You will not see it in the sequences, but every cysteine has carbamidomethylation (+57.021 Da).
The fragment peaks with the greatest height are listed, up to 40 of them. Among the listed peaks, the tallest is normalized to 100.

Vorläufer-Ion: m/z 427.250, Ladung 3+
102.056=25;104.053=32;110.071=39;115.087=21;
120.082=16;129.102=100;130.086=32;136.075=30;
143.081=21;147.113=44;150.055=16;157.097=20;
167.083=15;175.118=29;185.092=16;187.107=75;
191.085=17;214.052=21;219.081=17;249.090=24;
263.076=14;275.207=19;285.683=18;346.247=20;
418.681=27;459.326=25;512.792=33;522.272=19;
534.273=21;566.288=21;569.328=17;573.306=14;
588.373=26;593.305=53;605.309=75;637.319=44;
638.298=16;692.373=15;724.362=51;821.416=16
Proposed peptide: AAIHEAVEIAKK (almost certain, 99%)
Mods: none
Molecular formula: C57H98N16O17
Bonds covered: 9 of 11
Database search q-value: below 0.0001
Taxon: Bacillus atrophaeus
Order not shown by the fragments: H4-E5
Fragment ions:
102.056=25 = E immonium;104.053=32 = unassigned;110.071=39 = H immonium;115.087=21 = a2+;
120.082=16 = unassigned;129.102=100 = y1-H2O+;130.086=32 = y1-NH3+;136.075=30 = unassigned;
143.081=21 = b2+;147.113=44 = y1+;150.055=16 = unassigned;157.097=20 = unassigned;
167.083=15 = unassigned;175.118=29 = unassigned;185.092=16 = unassigned;187.107=75 = unassigned;
191.085=17 = unassigned;214.052=21 = unassigned;219.081=17 = unassigned;249.090=24 = unassigned;
263.076=14 = unassigned;275.207=19 = y2+;285.683=18 = y5-H2O++;346.247=20 = y3+;
418.681=27 = unassigned;459.326=25 = y4+;512.792=33 = y9++;522.272=19 = b5+;
534.273=21 = unassigned;566.288=21 = unassigned;569.328=17 = y10++;573.306=14 = unassigned;
588.373=26 = y5+;593.305=53 = b6+;605.309=75 = unassigned;637.319=44 = unassigned;
638.298=16 = unassigned;692.373=15 = b7+;724.362=51 = unassigned;821.416=16 = b8+

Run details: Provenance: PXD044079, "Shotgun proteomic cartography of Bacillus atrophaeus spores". The material is from Bacillus atrophaeus ATCC 9372. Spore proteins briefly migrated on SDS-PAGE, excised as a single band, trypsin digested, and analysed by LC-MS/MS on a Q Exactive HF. Conditions of this sample: strain: ATCC 9372; material: spores; extract: SDS-PAGE single band, trypsin digest. Digestion of the proteins employed trypsin. Data acquired on Q Exactive HF.